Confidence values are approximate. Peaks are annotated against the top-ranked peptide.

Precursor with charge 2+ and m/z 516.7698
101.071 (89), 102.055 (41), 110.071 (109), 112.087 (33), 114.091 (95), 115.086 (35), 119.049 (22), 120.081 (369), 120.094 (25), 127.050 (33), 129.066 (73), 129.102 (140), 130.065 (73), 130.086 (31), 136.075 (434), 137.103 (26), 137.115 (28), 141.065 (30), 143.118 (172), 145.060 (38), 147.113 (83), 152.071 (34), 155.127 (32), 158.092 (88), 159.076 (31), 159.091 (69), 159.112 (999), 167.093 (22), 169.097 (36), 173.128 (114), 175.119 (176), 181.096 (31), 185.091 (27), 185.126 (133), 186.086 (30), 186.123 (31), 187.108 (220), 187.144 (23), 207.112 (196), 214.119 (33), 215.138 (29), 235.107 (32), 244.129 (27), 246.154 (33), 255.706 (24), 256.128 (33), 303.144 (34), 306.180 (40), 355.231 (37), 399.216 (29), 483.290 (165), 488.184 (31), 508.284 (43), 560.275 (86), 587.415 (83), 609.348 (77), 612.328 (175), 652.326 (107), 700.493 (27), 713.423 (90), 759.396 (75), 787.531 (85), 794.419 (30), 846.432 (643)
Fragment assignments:
- imm. Q, 101.071
- imm. E, 102.055
- imm. F, 120.081
- a2+, 159.112
- b2-H2O+, 169.097
- y1+, 185.126
- b2+, 187.108
- internal-SF-CO, 207.112
- internal-SF, 235.107
- b3-H2O+, 256.128
- y3+, 355.231
- y4+, 483.290
- y5+, 612.328
- y6+, 759.396
- y7+, 846.432
Putative peptide: SVSFEQAVR[Label:13C(6)15N(4)] - high
Modified residues: a heavy SILAC label on R9
Formula: C38[13C]6H71N9[15N]4O15
Precursor error: -2.4 ppm
Explained intensity: 51%
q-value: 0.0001
Protein match: KRR1 small subunit processome component homolog (KRR1, Q13601)
Position in protein: 126-134
Protein's organism: Homo sapiens
Measured neutral mass: 1031.525 Da
Residues the ladder does not order: S1-V2, A7-V8

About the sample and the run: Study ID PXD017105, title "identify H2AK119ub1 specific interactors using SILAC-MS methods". Source organism: Homo sapiens. Recorded for this sample: strain: HEK293T; material: nuclear extract pull-down; extract: mononucleosome pull-down, in-gel digest; bait: H2AK119ub1 mononucleosome and unmodified H2A mononucleosome mixed. Digestion of the proteins employed trypsin. Tandem mass spectra were obtained on Q Exactive by means of HCD fragmentation.